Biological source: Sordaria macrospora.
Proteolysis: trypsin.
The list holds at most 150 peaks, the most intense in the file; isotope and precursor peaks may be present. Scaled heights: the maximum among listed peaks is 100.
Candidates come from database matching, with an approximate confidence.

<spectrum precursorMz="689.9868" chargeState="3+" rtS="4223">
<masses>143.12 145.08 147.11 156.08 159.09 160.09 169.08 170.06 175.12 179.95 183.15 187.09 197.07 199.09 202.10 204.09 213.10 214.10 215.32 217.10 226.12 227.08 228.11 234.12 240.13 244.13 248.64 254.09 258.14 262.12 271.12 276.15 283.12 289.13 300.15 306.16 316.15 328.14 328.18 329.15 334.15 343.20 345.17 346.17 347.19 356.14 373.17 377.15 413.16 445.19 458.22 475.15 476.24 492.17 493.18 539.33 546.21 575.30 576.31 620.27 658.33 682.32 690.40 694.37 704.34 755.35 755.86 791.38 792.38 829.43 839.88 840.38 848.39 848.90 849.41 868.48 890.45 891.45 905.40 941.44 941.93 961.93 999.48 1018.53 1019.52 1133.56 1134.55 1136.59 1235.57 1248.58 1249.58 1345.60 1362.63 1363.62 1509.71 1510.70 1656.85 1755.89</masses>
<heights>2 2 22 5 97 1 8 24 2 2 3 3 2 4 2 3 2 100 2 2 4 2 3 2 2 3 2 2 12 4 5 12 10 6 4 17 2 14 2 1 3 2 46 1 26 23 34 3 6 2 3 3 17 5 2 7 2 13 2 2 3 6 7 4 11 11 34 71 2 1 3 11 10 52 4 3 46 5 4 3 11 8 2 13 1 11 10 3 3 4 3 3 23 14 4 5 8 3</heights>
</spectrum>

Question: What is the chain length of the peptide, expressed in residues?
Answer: The peptide has 16 residues.

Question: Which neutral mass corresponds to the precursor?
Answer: The m/z less the proton mass (1.00728), all multiplied by 3, is 2066.939 Da.

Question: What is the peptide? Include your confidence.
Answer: WWWFNDDKVSEVEAEK
Match confidence: 99%

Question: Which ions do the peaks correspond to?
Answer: y1 = 147.11, y2 = 276.15, y3 = 347.19, y4 = 476.24, y5 = 575.30, y6 = 704.34, y7 = 791.38, y8 = 890.45, y9 = 1018.53, y10 = 1133.56, y11 = 1248.58, y12 = 1362.63, y13 = 1509.71, y13²⁺ = 755.35, y14²⁺ = 848.39, y15²⁺ = 941.44, b2 = 373.17, y2-H2O = 258.14, y4-H2O = 458.22, y12-NH3 = 1345.60, y14-NH3²⁺ = 839.88, a2 = 345.17, FN-CO internal = 234.12, DK internal = 244.13, FN internal = 262.12, VEA internal = 300.15, WF-CO internal = 306.16, VSE internal = 316.15, WF internal = 334.15, FND internal = 377.15, FNDD internal = 492.17, immonium W = 159.09, immonium W 13C = 160.09, a2 13C = 346.17, FNDD internal 13C = 493.18, y7 13C = 792.38, y8 13C = 891.45, y9 13C = 1019.52, y11 13C = 1249.58, y12 13C = 1363.62

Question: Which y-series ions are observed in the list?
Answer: y1, y2, y3, y4, y5, y6, y7, y8, y9, y10, y11, y12, y13, y14 and y15.

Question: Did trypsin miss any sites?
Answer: 1 in total, after K8.

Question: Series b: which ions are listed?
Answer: b2.

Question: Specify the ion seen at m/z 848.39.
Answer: The m/z 848.39 peak is y14²⁺, meaning the last 14 residues (WFNDDKVSEVEAEK), charge 2+.